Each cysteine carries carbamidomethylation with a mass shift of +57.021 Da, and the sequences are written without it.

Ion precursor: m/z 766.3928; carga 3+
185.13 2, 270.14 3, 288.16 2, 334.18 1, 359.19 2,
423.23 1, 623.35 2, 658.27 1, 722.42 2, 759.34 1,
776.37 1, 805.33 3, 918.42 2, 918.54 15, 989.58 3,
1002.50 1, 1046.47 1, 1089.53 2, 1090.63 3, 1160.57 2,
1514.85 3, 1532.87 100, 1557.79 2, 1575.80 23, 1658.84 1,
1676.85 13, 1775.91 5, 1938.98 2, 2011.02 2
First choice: TSVAYVTPGDSETAPVVTVTHR(+10), probability 99%
PTMs: a heavy SILAC label on R22
Calculated monoisotopic mass: 2296.1575 Da
Mass error: -0.4 ppm
Explained intensity: 41%
Backbone bonds with an ion: 12 of 21
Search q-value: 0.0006
Protein match: SLAM family member 5 (CD84, Q9UIB8)
Taxon: Homo sapiens
Measured neutral mass: 2296.157 Da
Identified fragments:
185.13 2 y1, 270.14 3 b3-H2O, 288.16 2 b3, 334.18 1 int. VAY, 359.19 2 b4,
423.23 1 y3, 623.35 2 y5, 658.27 1 ?, 722.42 2 y6, 759.34 1 ?,
776.37 1 ?, 805.33 3 ?, 918.42 2 ?, 918.54 15 y8, 989.58 3 y9,
1002.50 1 ?, 1046.47 1 ?, 1089.53 2 ?, 1090.63 3 y10, 1160.57 2 ?,
1514.85 3 ?, 1532.87 100 ?, 1557.79 2 y15-H2O, 1575.80 23 y15, 1658.84 1 y16-H2O,
1676.85 13 y16, 1775.91 5 y17, 1938.98 2 y18, 2011.02 2 ?

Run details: Source species: Homo sapiens. Experimental condition: strain: Jurkat T cells with heavy-labelled Raji B cells; material: PD-1-OST affinity-purified complexes from cell lysate; extract: Strep-Tactin affinity purification. The peptides come from proteins digested with trypsin. The experiment used Orbitrap Fusion Lumos as its mass spectrometer. Processing: isotope clusters collapsed and converted to charge 1; other peaks left as measured.